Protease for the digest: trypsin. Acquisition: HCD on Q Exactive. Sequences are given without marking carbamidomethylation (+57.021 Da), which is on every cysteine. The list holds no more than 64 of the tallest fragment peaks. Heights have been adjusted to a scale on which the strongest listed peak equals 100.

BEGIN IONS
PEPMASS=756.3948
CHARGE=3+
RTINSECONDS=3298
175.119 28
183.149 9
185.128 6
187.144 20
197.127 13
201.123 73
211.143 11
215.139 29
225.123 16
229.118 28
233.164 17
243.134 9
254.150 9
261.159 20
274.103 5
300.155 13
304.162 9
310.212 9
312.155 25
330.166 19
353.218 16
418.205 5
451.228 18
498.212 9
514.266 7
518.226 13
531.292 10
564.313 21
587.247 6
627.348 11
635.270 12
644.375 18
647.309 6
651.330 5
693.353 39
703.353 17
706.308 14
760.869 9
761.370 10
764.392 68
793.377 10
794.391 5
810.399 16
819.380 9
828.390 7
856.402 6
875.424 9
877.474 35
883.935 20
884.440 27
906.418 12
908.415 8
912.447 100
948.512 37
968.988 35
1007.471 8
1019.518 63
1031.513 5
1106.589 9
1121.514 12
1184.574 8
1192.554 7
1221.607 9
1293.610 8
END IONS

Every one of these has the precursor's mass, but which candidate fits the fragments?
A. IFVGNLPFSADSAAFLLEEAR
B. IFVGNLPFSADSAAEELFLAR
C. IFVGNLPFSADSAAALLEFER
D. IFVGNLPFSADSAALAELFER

Answer: D
The matched b and y ions number 8 for A, 8 for B, 11 for C and 13 for D.

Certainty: secure
Ion assignments: 175.119 [y1], 233.164 [a2], 261.159 [b2], 274.103 [int SAD], 304.162 [y2], 451.228 [y3], 514.266 [b5-NH3], 518.226 [int PFSAD], 531.292 [b5], 564.313 [y4], 627.348 [b6-NH3], 644.375 [b6], 693.353 [y5], 764.392 [y6], 877.474 [y7], 948.512 [y8], 1106.589 [y10], 1221.607 [y11]
Probably co-isolated: DITLGFVDLLRDDFVEQDR, 3+, precursor 756.05. Ions: 229.118 [b2], 330.166 [b3], 418.205 [y3], 793.377 [y6], 908.415 [y7]